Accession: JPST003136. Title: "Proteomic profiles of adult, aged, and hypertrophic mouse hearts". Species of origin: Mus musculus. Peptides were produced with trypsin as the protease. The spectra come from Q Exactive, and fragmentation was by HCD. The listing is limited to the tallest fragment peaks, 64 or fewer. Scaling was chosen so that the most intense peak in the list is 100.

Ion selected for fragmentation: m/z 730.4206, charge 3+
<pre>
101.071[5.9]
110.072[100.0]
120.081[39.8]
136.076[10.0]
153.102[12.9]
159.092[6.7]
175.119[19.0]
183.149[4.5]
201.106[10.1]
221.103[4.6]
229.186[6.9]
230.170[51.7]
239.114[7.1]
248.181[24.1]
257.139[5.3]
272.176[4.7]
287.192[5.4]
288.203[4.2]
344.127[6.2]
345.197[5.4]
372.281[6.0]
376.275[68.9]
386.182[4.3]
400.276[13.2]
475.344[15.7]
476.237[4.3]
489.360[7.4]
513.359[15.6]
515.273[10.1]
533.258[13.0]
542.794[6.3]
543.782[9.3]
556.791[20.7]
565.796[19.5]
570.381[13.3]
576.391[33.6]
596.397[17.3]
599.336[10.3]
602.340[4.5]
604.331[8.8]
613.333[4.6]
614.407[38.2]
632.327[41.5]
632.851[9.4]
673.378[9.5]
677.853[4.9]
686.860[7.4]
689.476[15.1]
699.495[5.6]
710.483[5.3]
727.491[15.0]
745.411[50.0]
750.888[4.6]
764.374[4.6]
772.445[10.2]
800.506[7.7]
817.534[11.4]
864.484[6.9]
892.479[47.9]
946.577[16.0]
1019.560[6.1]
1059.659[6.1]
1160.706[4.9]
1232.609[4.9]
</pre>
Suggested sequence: (+229.16)-DMGVIFHTIEQLTVK(+229.16)
Chance of being right: 0.99
Not ruled out: -
Mods: a TMT 6/10/11-plex tag on the N-terminus and a TMT 6/10/11-plex tag on K15 | Calculated monoisotopic mass: 2188.2332 Da | Cleavages seen: 14 of 14 | Protein's organism: Mus musculus | Order taken from the database: none
Assignments: y1 at 376.275, y2 at 475.344, y3 at 576.391, y4 at 689.476, y5 at 817.534, y6 at 946.577, y7 at 1059.659, y8 at 1160.706, b1 at 345.197, b2 at 476.237, b3 at 533.258, b4 at 632.327, b5 at 745.411, b6 at 892.479, b7^2 at 515.273, b8^2 at 565.796, b10^2 at 686.860, b11^2 at 750.888, y5-17 at 800.506, b8-18^2 at 556.791, b9-18^2 at 613.333, b10-18^2 at 677.853, a4 at 604.331, a6 at 864.484, int. HT-18 at 221.103, int. HT at 239.114, int. FHT at 386.182, Q immonium at 101.071, H immonium at 110.072, F immonium at 120.081, cleaved tag at 230.170